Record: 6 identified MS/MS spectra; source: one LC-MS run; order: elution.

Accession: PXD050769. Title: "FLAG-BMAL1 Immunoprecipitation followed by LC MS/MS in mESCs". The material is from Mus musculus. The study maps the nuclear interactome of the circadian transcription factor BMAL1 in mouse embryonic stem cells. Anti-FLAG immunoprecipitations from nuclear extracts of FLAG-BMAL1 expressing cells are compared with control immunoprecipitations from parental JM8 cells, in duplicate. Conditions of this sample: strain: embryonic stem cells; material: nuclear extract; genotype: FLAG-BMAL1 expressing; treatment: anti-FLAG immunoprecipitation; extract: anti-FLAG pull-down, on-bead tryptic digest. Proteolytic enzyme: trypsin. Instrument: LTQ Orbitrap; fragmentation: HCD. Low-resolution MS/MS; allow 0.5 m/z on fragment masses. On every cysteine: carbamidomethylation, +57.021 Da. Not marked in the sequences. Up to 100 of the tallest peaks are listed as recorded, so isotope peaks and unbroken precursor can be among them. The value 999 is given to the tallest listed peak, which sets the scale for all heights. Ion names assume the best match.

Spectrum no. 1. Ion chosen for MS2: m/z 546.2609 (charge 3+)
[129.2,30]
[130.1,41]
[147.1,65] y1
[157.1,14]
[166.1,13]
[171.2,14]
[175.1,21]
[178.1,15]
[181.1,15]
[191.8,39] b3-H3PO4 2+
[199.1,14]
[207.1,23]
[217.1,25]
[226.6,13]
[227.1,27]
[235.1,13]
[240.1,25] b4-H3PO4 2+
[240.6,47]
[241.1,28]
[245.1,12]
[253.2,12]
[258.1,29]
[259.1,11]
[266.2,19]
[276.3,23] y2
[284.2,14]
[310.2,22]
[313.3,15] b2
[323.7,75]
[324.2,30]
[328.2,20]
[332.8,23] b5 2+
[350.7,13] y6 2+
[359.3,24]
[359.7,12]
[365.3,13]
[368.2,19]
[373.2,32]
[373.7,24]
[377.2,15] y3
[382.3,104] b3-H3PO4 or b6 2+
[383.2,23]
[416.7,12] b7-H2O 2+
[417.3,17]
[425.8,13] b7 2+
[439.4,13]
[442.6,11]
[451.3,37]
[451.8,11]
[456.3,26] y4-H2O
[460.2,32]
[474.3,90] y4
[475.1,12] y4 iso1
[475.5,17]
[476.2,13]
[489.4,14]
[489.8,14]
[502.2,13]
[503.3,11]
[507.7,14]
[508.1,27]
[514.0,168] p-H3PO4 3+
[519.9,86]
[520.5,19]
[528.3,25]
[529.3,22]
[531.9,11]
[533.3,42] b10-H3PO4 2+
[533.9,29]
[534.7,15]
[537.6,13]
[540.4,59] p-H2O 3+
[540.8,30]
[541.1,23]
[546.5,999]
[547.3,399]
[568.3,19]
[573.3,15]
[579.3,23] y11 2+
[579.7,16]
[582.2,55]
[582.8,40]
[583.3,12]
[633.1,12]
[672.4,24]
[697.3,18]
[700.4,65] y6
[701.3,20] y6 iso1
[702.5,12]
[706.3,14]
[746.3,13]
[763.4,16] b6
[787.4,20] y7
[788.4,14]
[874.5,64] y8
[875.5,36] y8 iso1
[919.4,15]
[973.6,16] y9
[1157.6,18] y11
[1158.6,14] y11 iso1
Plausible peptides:
1) RRS(ph)PSVSSPEPTEK, firm, 98%

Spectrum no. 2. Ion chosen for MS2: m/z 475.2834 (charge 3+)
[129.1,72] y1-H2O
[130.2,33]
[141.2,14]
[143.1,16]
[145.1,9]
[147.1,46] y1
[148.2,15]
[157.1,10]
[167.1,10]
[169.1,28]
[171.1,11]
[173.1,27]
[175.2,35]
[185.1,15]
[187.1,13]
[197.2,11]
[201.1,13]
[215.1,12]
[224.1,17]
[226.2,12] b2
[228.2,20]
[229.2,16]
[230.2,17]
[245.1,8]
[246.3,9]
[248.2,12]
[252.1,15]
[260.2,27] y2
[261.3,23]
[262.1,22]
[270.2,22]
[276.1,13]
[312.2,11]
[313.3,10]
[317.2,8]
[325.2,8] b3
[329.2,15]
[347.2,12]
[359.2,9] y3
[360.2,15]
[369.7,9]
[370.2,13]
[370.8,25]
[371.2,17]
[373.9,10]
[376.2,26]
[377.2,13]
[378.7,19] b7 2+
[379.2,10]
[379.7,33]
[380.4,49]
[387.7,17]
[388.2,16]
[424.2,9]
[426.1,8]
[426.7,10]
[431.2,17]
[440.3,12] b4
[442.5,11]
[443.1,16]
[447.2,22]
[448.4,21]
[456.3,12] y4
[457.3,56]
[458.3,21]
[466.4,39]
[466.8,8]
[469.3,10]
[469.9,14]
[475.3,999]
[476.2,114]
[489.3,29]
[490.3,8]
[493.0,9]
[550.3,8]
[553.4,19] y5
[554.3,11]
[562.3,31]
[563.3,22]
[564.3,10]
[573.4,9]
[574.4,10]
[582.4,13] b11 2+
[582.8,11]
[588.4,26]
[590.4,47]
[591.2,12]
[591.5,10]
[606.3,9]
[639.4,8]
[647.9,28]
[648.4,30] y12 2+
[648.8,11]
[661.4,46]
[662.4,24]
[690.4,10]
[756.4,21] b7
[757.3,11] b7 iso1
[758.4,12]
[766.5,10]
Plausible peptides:
1) KPVDKTSNPPVIK with an M+1 precursor, firm, 99%

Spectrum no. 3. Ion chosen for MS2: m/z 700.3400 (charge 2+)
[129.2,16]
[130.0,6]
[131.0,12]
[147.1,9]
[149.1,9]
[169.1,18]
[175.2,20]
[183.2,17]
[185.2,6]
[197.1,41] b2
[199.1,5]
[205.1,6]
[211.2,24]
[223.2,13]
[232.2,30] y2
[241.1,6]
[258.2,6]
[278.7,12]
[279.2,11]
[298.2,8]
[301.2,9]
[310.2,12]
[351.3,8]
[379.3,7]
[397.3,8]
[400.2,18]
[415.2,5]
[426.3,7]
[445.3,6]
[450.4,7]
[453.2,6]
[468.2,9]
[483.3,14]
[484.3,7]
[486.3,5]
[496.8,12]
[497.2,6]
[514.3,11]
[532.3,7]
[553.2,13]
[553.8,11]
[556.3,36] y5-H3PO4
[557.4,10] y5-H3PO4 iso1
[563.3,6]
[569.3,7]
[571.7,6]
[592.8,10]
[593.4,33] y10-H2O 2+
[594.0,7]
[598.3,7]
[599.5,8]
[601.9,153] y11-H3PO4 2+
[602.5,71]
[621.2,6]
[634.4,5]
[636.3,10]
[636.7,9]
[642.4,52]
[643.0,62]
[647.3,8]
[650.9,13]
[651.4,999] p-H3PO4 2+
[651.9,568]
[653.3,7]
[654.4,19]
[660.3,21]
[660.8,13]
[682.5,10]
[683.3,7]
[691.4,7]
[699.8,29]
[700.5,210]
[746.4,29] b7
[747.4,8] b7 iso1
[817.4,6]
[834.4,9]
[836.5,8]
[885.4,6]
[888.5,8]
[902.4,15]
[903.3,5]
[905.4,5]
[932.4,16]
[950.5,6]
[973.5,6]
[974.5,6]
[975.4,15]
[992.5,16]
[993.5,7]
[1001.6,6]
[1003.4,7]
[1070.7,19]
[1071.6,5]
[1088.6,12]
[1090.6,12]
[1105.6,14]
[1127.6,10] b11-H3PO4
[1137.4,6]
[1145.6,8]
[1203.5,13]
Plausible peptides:
1) VPLSAYDRVS(ph)GR, good, 95%

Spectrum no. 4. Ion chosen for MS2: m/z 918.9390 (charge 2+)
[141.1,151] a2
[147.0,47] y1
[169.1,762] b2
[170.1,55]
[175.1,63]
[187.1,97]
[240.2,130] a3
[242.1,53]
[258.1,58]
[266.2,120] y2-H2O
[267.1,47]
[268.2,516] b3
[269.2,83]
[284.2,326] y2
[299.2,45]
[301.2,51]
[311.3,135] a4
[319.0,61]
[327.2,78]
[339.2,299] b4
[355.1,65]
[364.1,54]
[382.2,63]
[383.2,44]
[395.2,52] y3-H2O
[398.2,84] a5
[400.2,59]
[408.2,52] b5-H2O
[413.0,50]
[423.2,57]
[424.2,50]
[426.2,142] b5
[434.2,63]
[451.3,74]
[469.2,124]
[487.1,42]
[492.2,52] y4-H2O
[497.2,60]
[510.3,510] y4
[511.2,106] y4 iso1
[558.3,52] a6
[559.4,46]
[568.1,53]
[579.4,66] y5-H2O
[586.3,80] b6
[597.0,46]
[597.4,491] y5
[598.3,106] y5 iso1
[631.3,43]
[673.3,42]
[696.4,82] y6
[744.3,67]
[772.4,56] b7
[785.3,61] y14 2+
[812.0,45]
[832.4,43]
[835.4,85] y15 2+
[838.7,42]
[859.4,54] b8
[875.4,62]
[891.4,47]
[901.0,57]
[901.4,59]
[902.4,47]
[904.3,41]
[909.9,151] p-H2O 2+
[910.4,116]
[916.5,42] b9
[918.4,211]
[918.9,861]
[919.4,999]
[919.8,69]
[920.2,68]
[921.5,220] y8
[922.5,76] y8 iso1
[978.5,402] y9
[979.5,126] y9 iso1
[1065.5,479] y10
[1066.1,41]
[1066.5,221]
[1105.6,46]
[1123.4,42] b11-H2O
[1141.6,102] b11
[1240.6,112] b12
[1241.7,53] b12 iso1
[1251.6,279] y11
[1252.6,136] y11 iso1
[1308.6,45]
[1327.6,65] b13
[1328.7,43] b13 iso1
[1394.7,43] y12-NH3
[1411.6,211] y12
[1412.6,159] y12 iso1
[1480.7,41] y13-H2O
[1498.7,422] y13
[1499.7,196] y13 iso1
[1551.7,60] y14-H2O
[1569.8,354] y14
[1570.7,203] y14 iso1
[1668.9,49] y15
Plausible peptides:
1) PAVASCWSGPQVSPEHK, firm, 99%

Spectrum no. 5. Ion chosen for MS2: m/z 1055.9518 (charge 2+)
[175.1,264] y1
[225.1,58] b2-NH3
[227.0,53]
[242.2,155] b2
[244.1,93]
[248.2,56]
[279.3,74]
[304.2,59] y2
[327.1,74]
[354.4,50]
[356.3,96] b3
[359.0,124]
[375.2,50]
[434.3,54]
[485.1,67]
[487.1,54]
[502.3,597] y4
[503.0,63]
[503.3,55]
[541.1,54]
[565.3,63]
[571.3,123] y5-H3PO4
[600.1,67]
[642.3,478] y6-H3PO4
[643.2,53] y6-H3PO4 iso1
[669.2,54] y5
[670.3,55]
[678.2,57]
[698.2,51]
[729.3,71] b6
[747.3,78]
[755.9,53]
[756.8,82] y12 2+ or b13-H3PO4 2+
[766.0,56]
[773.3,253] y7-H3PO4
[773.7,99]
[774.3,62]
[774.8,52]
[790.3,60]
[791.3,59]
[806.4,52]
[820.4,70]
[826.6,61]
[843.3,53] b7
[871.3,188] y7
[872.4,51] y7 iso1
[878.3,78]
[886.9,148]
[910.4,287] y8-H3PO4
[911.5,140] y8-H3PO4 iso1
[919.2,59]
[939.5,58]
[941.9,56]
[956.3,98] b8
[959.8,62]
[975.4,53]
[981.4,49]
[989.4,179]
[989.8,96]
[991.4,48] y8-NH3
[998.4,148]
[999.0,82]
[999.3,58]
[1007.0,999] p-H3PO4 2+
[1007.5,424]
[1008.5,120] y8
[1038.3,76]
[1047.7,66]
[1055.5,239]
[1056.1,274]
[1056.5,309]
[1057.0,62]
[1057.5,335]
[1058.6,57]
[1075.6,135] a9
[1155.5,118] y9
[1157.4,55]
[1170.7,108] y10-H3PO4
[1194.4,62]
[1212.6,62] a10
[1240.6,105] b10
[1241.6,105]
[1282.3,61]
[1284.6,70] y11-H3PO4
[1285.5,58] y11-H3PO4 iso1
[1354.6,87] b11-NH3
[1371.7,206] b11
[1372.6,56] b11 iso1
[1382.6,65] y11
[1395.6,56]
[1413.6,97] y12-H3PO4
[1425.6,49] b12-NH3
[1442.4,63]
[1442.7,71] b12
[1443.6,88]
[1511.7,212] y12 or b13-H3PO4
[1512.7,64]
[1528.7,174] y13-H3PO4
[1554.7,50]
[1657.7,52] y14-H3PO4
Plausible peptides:
1) LQNEDENIFHMAS(ph)PTER, firm, 98%

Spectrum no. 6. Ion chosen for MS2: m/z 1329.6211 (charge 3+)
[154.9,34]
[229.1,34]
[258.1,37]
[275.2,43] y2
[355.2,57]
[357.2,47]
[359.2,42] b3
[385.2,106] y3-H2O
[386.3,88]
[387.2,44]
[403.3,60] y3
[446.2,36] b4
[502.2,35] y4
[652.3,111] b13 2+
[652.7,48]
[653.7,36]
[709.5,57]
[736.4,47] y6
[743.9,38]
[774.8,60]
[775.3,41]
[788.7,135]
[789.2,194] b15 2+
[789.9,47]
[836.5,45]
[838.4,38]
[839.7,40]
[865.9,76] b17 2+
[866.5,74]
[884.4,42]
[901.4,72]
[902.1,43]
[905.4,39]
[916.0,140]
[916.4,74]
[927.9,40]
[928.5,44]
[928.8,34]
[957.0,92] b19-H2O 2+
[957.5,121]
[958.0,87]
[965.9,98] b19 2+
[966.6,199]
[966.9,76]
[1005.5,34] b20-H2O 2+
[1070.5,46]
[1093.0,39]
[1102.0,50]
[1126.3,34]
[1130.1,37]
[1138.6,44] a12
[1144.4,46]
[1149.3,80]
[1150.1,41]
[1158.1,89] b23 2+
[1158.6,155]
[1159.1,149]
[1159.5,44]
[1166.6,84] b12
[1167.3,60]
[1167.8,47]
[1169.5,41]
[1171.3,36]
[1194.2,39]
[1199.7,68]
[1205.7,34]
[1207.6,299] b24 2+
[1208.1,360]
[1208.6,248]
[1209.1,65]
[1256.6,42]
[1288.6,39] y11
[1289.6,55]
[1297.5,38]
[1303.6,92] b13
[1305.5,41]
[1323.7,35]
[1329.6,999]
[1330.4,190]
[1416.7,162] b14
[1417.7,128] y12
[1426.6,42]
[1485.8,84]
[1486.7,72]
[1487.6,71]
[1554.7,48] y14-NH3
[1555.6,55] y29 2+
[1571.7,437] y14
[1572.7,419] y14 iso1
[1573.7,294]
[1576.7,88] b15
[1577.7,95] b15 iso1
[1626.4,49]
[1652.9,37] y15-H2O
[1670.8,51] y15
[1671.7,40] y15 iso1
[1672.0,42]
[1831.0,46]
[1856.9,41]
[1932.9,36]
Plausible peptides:
1) SRDSPTGSSGSFHLCPGVTPSSIVPGESCFSASFVQQK with an M+2 precursor, firm, 99%